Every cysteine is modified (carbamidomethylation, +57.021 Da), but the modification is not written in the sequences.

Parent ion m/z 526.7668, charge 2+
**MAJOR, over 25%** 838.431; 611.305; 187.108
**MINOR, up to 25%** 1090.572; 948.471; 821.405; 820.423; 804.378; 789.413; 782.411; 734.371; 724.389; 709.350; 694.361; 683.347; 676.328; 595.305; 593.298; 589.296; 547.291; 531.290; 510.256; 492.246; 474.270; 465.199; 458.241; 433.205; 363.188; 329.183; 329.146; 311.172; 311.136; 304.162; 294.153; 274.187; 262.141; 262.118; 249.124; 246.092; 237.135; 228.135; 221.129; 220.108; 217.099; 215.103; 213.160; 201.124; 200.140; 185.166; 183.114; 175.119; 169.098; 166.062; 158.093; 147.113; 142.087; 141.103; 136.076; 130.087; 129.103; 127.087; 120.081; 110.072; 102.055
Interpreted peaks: 147.113 -> y1, 262.141 -> y2, 363.188 -> y3, 510.256 -> y4, 611.305 -> y5, 724.389 -> y6, 838.431 -> y7, 215.103 -> b2, 329.146 -> b3, 129.103 -> y1-H2O, 130.087 -> y1-NH3, 492.246 -> y4-H2O, 593.298 -> y5-H2O, 820.423 -> y7-H2O, 821.405 -> y7-NH3, 311.136 -> b3-H2O, 187.108 -> a2, 200.140 -> internal-NI-CO, 221.129 -> internal-TF-CO, 228.135 -> internal-NI, 249.124 -> internal-TF, 311.172 -> internal-NIT-H2O, 329.183 -> internal-NIT, 465.199 -> internal-TFTD, 120.081 -> imm F
Call: DVNITFTDK [99%]
Mods: none | Molecular formula: C46H73N11O17 | Cleavages seen: 7 of 8 | Organism: Trypanosoma brucei | Measured neutral mass: 1051.519 Da | Order not fixed by the main ion series: D1-V2

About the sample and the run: Sample source (organism): Trypanosoma brucei. The protease here was trypsin. For these measurements the instrument was Q Exactive. Fragments with a clear isotope pattern were recalculated as singly charged ions.